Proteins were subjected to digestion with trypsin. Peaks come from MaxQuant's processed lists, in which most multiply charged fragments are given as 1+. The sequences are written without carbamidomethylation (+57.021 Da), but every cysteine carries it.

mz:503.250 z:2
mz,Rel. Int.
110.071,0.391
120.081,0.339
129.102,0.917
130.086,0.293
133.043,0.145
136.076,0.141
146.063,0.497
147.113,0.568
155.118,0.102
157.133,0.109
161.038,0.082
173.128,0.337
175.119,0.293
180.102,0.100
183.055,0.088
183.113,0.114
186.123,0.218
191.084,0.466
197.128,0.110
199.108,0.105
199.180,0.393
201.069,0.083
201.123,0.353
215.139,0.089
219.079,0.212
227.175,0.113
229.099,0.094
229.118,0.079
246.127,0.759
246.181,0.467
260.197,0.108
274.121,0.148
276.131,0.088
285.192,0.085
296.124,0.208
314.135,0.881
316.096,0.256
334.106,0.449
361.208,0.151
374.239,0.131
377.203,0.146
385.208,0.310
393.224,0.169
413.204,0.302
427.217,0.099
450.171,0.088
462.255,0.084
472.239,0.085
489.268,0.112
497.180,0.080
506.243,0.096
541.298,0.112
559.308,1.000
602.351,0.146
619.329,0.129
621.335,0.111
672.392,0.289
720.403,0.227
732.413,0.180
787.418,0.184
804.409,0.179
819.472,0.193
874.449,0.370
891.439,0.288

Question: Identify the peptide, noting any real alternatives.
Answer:
1. MSDLPTDVK, probability 0.99

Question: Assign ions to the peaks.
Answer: 129.102 y1-H2O, 130.086 y1-NH3, 147.113 y1, 191.084 a2, 201.069 b2-H2O, 219.079 b2, 246.181 y2, 296.124 int(PTD-H2O), 314.135 int(PTD), 316.096 b3-H2O, 334.106 b3, 361.208 y3, 385.208 y7-H2O++, 413.204 int(SDLP), 427.217 int(DLPT), 462.255 y4, 541.298 y5-H2O, 559.308 y5, 672.392 y6, 787.418 y7, 874.449 y8

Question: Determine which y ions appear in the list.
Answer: y1, y2, y3, y4, y5, y6, y7 and y8.

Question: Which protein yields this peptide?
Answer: Phosphopantothenoylcysteine decarboxylase (LOC118268828, A0A2H1WRW2, Spodoptera frugiperda), residues 57 to 65.